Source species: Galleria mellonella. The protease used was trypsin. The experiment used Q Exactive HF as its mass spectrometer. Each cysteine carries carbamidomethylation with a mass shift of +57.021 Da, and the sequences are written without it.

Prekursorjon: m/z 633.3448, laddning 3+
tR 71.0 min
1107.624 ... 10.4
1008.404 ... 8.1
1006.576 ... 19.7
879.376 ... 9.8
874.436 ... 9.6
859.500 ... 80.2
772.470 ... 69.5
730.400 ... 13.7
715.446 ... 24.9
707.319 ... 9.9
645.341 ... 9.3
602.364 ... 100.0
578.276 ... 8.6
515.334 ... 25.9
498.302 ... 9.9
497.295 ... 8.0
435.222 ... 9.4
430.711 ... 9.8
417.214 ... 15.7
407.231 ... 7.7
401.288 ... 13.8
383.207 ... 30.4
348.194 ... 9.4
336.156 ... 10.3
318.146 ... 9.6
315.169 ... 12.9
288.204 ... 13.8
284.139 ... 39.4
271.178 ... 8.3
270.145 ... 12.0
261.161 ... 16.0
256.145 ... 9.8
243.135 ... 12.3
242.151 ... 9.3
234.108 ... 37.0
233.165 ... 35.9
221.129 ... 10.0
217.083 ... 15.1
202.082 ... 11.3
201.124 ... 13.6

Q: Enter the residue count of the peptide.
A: Peptide length = 17 residues.

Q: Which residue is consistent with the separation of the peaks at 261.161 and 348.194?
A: The distance between the peaks is 87.033, which fits the residue mass of serine (S), 87.032.

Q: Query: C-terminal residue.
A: It is arginine (R).

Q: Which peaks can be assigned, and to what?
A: 201.124 = internal SL, 202.082 = internal NS, 217.083 = internal SE, 233.165 = a2, 261.161 = b2, 271.178 = y2-NH3, 288.204 = y2, 315.169 = internal SLN, 318.146 = internal TFS-H2O, 336.156 = internal TFS, 348.194 = b3, 401.288 = y3, 498.302 = y4-NH3, 515.334 = y4, 602.364 = y5, 715.446 = y6, 772.470 = y7, 859.500 = y8, 874.436 = b8-H2O, 1006.576 = y9, 1107.624 = y10

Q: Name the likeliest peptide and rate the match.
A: LFSLNSETFSGLSNLIR (confidence 90%)

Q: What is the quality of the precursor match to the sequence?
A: A theoretical m/z of 633.3388 puts the error at +9.5 ppm.

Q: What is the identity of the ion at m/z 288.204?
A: m/z 288.204 is labelled y2, which refers to the last 2 residues (IR), charge 1+.

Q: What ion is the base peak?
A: m/z 602.364 is y5: the last 5 residues (SNLIR), charge 1+.

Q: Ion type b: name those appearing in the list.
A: b2 and b3.